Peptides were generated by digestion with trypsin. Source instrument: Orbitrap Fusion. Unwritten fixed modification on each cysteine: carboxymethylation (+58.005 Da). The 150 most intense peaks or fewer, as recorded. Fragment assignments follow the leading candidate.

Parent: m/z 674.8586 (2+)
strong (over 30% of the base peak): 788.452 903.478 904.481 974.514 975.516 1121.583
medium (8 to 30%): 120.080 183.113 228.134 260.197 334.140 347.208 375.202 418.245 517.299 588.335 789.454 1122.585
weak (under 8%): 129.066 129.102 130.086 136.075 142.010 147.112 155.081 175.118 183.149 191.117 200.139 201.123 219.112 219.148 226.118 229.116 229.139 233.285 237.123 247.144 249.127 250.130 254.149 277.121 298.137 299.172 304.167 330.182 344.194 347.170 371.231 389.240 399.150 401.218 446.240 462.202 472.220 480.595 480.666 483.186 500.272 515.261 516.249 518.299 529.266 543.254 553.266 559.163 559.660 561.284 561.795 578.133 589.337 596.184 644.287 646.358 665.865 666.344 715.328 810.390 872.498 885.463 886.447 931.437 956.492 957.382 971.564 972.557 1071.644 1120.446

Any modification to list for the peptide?
No, none to report.

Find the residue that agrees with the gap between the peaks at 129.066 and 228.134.
The gap equals 99.068 and corresponds to valine (V), which has a residue mass of 99.068.

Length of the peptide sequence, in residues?
13 amino acid residues.

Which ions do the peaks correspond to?
147.112 [y1 +K], 260.197 [y2 +L], 389.240 [y3 +E], 517.299 [y4 +Q], 588.335 [y5 +A], 788.452 [y7 +LS], 903.478 [y8 +D], 974.514 [y9 +A], 1121.583 [y10 +F], 129.066 [b2 +AG], 228.134 [b3 +V], 375.202 [b4 +F], 446.240 [b5 +A], 129.102 [y1-H2O], 130.086 [y1-NH3], 371.231 [y3-H2O], 500.272 [y4-NH3], 885.463 [y8-H2O], 886.447 [y8-NH3], 543.254 [b6-H2O], 200.139 [a3], 347.208 [a4], 418.245 [a5], 666.344 [precursor-NH3++], 183.113 [LS-H2O internal], 191.117 [FA-CO internal], 201.123 [LS internal], 219.112 [FA internal], 219.148 [VF-CO internal], 229.116 [DL internal], 247.144 [VF internal], 304.167 [GVF internal], 334.140 [FAD internal], 120.080 [Imm-F], 229.139 [b3 isotope], 518.299 [y4 isotope], 589.337 [y5 isotope], 789.454 [y7 isotope], 904.481 [y8 isotope], 975.516 [y9 isotope], 1122.585 [y10 isotope]

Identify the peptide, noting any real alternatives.
#1 AGVFADLSAQELK: very high, 99%

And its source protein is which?
Diamine oxidase [copper-containing] (AOC1, Q9TRC7), residues 35 to 47; number of other genes with the same peptide: 3.

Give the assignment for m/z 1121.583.
You are looking at y10 at m/z 1121.583, which corresponds to the last 10 residues (FADLSAQELK), charge 1+.

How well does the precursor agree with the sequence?
That is an error of -0.6 ppm, since the calculated m/z is 674.8590.

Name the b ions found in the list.
b2, b3, b4 and b5.